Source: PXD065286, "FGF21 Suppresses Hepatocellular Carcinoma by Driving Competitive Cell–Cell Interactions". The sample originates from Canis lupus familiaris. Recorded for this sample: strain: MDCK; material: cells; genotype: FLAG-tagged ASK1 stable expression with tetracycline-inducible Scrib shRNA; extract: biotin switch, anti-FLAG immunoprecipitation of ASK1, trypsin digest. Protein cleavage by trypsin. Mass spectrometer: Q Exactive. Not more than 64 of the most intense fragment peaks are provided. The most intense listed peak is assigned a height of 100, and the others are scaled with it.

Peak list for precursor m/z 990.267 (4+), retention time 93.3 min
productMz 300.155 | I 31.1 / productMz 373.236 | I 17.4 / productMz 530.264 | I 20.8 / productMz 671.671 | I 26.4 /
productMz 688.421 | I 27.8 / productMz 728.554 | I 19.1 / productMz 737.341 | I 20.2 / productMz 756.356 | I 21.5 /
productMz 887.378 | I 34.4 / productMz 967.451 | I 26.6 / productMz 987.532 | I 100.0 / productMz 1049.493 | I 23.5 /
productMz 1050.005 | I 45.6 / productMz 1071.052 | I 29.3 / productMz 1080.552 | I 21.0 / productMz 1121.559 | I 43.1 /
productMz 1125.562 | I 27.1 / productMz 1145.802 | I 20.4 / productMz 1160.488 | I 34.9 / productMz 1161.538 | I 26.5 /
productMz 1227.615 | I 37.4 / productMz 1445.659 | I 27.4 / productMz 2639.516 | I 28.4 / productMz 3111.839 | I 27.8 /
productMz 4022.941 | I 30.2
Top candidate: GFKDQIYDIFQKLNSNTQVVLLSATM[+15.9949]PSDVLEVTK
Chance of being right: 0.60
Observed mass: 3957.039 Da
Peaks accounted for:
mz,ion
987.532,y9
1227.615,b10
1071.052,b18++
688.421,y6
967.451,b8
671.671,b17+++
1080.552,b9